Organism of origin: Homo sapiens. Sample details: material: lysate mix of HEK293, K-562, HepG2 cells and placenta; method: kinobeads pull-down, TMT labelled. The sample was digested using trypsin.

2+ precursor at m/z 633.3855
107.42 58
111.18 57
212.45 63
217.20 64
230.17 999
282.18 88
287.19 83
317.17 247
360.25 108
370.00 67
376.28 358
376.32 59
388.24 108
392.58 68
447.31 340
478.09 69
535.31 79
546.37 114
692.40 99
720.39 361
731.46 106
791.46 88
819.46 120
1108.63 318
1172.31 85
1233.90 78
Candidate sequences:
1. (tmt)-GTFGQVAK(tmt): 0.99
Calculated mass: 1264.7545 Da
Error: +1.5 ppm
Share of listed intensity explained: 69%
Bond coverage: 6 of 7
Organism: Homo sapiens
Order not shown by the fragments: G4-Q5
Annotated peaks: 376.28 y(1) | 447.31 y(2) | 546.37 y(3) | 731.46 y(5) | 287.19 b(1) | 388.24 b(2) | 535.31 b(3) | 720.39 b(5) | 819.46 b(6) | 360.25 a(2) | 692.40 a(5) | 791.46 a(6) | 230.17 cleaved tag